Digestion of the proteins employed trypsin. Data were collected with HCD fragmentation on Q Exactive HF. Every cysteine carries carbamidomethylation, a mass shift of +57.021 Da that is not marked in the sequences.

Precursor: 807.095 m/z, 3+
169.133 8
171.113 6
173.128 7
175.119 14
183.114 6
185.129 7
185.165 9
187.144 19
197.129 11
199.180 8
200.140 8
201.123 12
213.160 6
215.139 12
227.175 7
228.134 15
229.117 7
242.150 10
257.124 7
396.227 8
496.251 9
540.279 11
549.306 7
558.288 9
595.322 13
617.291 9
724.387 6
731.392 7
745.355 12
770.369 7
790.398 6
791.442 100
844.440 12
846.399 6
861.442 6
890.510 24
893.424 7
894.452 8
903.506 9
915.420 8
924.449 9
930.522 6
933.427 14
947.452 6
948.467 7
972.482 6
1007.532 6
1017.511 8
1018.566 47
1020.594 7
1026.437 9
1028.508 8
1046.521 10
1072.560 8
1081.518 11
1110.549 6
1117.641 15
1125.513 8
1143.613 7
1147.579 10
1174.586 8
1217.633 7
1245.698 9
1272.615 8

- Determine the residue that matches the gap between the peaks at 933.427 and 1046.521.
  The observed gap, 113.094, agrees with the residue mass of leucine or isoleucine (L/I), 113.084.

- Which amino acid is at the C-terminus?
  The residue is arginine (R).

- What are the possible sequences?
  * LASGGATPDYLQQVQVPVVSYAR	99%

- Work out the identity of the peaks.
  y7: 791.442
y9: 1018.566
y8: 890.510
int. QV: 228.134
y10: 1117.641
y1: 175.119
b10: 933.427
y5: 595.322
int. PDYLQQ: 745.355
b7-H2O: 540.279
int. VP: 197.129
b11: 1046.521
int. LQ: 242.150
b7: 558.288
int. PDYLQ: 617.291
y11: 1245.698
y4: 496.251
int. QV-CO: 200.140
b11-H2O: 1028.508
int. VP-CO: 169.133
b12: 1174.586
b10-H2O: 915.420
y7++: 396.227
b2: 185.129
int. QQ: 257.124
b9: 770.369

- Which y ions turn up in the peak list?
  y1, y4, y5, y7, y8, y9, y10 and y11.

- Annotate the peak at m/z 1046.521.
  At m/z 1046.521: b11, corresponding to the first 11 residues (LASGGATPDYL), charge 1+.

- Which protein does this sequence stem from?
  Peptidase S1 domain-containing protein (pdam_00011234, A0A3M6U6H2, Pocillopora damicornis), residues 682 to 704; number of other genes with the same peptide: 1.